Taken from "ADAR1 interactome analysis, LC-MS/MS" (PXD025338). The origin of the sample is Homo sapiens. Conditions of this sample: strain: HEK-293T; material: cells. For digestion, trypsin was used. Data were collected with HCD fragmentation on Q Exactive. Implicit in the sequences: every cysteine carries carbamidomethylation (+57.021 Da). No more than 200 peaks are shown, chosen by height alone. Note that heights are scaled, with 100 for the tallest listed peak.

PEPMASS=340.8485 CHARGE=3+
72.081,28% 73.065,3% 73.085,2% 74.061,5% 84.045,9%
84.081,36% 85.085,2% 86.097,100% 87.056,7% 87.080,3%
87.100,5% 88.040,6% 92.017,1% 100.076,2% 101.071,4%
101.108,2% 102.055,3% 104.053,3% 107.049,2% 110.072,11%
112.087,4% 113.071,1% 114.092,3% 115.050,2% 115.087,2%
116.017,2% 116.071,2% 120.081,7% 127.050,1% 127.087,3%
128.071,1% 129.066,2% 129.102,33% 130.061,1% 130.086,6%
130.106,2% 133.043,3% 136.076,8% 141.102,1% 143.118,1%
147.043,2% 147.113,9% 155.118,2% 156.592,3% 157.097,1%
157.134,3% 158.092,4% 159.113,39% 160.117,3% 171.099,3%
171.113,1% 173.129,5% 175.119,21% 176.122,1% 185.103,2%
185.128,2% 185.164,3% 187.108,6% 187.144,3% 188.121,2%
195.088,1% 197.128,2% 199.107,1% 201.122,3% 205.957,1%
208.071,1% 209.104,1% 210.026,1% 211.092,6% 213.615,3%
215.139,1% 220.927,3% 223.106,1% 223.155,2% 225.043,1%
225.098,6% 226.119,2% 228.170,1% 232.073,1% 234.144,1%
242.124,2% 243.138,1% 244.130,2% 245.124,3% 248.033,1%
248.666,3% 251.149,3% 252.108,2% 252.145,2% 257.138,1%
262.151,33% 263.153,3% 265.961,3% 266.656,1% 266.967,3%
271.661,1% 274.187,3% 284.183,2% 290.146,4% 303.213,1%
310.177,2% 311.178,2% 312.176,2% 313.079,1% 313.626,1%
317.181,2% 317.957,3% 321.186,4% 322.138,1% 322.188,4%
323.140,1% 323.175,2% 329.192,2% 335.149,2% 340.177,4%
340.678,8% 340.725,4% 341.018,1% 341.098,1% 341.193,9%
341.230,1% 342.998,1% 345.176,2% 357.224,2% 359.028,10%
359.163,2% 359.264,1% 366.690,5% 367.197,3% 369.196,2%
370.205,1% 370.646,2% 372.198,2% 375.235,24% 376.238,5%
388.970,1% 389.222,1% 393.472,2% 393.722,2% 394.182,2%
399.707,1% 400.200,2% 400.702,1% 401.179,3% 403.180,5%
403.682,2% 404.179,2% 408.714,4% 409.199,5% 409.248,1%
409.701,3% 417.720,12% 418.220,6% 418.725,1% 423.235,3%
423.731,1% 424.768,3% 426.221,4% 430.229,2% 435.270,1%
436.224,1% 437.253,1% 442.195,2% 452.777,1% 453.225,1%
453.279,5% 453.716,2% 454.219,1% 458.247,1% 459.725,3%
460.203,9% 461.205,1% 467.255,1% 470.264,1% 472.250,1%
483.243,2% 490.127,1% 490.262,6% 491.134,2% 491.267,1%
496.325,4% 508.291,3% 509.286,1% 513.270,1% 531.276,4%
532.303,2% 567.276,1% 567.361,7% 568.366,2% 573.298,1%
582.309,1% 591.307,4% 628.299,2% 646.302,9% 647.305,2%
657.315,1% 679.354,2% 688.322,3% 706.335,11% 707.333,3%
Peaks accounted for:
175.119,y1
262.151,y2
375.235,y3
188.121,y3²⁺
490.262,y4
591.307,y5
706.335,y6
417.720,y7²⁺
467.255,y8²⁺
187.108,b2
430.229,b4
531.276,b5
646.302,b6
158.092,y1-NH3
245.124,y2-NH3
357.224,y3-H2O
472.250,y4-H2O
573.298,y5-H2O
688.322,y6-H2O
408.714,y7-H2O²⁺
458.247,y8-H2O²⁺
513.270,b5-H2O
257.138,b5-H2O²⁺
628.299,b6-H2O
159.113,a2
173.129,internal LS-CO
201.122,internal LS
228.170,internal VK
244.130,internal KD
345.176,internal KDT
460.203,internal KDTD
72.081,immonium V
74.061,immonium T
84.081,immonium K-NH3
86.097,immonium L/I
88.040,immonium D
101.108,immonium K
112.087,immonium R-NH3
73.085,immonium V 13C
85.085,immonium K-NH3 13C
87.100,immonium L/I 13C
160.117,a2 13C
176.122,y1 13C
263.153,y2 13C
376.238,y3 13C
418.220,y7²⁺ 13C
418.725,y7²⁺ 13C2
461.205,internal KDTD 13C
491.267,y4 13C
647.305,b6 13C
707.333,y6 13C
First choice: SVKDTDLSR (prob. 99%)
Mods: none; Chemical formula: C41H73N13O17; Precursor mass error: -1.0 ppm; Intensity explained: 52%; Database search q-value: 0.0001; From protein: Ribosome quality control complex subunit NEMF (NEMF, O60524); Observed mass: 1019.524 Da; Order not fixed by the main ion series: none